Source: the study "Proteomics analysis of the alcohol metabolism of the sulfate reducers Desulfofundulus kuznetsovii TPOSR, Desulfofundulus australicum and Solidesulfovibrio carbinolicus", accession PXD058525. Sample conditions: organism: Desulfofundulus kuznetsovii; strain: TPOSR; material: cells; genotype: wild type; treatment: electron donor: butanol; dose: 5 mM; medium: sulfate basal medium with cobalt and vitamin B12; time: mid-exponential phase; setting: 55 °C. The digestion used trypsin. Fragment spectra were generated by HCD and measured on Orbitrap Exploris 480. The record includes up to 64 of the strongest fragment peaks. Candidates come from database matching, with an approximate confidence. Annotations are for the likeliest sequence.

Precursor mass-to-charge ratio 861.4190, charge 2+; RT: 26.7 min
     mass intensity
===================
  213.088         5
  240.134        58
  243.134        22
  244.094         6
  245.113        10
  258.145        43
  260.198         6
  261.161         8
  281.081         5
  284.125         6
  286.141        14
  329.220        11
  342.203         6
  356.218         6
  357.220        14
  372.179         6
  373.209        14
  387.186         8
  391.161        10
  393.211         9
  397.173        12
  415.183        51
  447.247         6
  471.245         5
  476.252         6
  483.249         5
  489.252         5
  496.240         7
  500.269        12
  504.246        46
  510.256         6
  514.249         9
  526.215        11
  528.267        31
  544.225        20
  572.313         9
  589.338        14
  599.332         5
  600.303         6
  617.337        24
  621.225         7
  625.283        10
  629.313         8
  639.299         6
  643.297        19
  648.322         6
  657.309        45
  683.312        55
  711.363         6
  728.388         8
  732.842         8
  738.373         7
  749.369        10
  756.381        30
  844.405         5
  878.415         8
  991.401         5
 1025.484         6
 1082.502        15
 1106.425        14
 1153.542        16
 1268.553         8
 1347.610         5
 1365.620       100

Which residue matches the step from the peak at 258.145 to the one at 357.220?
The separation is 99.075, consistent with valine (V) at residue mass 99.068.

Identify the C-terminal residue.
K = lysine.

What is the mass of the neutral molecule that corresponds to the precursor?
Using (m/z − 1.00728) × 2, the mass is 1720.823 Da.

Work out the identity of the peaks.
m/z 260.198: y2 +LK
m/z 648.322: y6
m/z 749.369: y7 +T
m/z 878.415: y8 +E
m/z 1025.484: y9 +F
m/z 1082.502: y10 +G
m/z 1153.542: y11 +A
m/z 1268.553: y12 +D
m/z 1365.620: y13 +P
m/z 683.312: y13++
m/z 732.842: y14++ +V
m/z 258.145: b3 +GSI
m/z 357.220: b4 +V
m/z 1347.610: b14
m/z 504.246: y9-H2O++
m/z 240.134: b3-H2O
m/z 329.220: a4
m/z 213.088: int PD
m/z 244.094: int DAG
m/z 284.125: int PDA
m/z 391.161: int DAGF

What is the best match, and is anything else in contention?
GSIVPDAGFETGTDDLK
P(correct): 0.99

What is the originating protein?
Dissimilatory adenylylsulfate reductase beta subunit (SAMN02745218_02690, A0A1M5D1G5, Desulfofundulus australicus), residues 110 to 126.

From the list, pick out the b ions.
b3, b4 and b14.

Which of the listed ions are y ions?
y2, y6, y7, y8, y9, y10, y11, y12, y13 and y14.

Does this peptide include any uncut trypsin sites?
No missed cleavages.